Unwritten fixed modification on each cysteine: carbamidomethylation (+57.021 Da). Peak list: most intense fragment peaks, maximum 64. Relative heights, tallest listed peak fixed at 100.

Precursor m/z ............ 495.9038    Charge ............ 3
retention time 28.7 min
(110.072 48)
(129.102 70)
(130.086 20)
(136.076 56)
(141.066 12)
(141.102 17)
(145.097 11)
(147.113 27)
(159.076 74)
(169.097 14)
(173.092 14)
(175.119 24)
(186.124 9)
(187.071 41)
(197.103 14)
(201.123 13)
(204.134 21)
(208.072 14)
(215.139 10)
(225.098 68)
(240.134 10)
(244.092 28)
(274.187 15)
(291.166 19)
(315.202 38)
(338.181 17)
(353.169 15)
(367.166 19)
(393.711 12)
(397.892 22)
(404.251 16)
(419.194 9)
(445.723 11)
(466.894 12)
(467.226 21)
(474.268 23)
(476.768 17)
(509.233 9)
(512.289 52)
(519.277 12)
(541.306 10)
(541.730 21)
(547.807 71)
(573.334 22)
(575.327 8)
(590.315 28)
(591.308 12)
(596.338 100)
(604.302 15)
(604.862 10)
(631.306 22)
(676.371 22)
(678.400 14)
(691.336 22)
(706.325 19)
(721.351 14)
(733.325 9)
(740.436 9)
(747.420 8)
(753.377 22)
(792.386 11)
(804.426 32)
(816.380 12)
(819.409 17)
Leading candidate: SHLEEHYADLSGK, probability 99%
Chemical formula: C64H96N18O23
Calculated monoisotopic mass: 1484.6896 Da
Precursor error: -0.0 ppm
Intensity explained: 39%
Backbone bonds with an ion: 12 of 12
Organism: Ectocarpus siliculosus
Precursor neutral mass: 1484.690 Da
Identified fragments:
y1: 147.11
y2: 204.13
y3: 291.17
y4: 404.25
y5: 519.28
y6: 590.32
y7: 753.38
y8(2+): 445.72
y11(2+): 631.31
y12(3+): 466.89
b2: 225.10
b3: 338.18
b4: 467.23
b6: 733.33
b6(2+): 367.17
b9(2+): 541.73
y1-18: 129.10
y1-17: 130.09
y2-18: 186.12
a2: 197.10
int HLEE: 509.23
immonium H: 110.07
immonium Y: 136.08

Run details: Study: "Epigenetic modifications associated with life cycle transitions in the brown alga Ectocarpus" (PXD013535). Source organism: Ectocarpus siliculosus. The sample: strain: Ec32; material: histones from isolated nuclei; extract: acid-extracted histones, SDS-PAGE gel band, protease digest. The proteins underwent trypsin digestion. Precursors were fragmented using HCD; instrument: Q Exactive HF-X.